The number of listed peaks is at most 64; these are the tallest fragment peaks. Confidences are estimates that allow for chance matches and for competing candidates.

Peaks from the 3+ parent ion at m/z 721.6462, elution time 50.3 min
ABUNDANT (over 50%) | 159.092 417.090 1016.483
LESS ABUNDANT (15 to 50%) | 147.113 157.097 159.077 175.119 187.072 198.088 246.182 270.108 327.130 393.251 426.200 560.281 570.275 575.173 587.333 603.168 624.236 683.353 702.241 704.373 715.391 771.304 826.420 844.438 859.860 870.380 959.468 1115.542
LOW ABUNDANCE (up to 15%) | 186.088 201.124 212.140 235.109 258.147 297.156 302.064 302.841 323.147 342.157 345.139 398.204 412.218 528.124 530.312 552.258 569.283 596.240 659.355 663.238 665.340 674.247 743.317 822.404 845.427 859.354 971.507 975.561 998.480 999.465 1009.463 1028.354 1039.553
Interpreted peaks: y1 +K 147.113; y2 +V 246.182; y3 +F 393.251; y4 +H 530.312; y5 +G 587.333; y7 +GA 715.391; y8 +E 844.438; y9 +D 959.468; y10 +G 1016.483; y11 +V 1115.542; b2 +VG 157.097; b3 +T 258.147; y8-H2O 826.420; y10-H2O 998.480; y10-NH3 999.465; b4-H2O 297.156; b5-H2O 426.200; int GAG 186.088; int GAGH 323.147; int GHF 342.157; int GTGE 345.139; imm. W 159.092
Putative peptide: VGTGEPCCDWVGDEGAGHFVK, secure
PTMs: none
Calculated mass: 2161.9197 Da
Share of listed intensity explained: 41%
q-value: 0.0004
Source protein: 6-phosphogluconate dehydrogenase, decarboxylating (PGD, P52209)
Residues: 164-184

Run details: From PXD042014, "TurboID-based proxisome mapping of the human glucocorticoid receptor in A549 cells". Biological source: Homo sapiens. Sample details: strain: A549; material: cells; extract: streptavidin pull-down of biotinylated proteins. Protein cleavage by trypsin. Fragmentation by HCD; spectra measured on Q Exactive HF.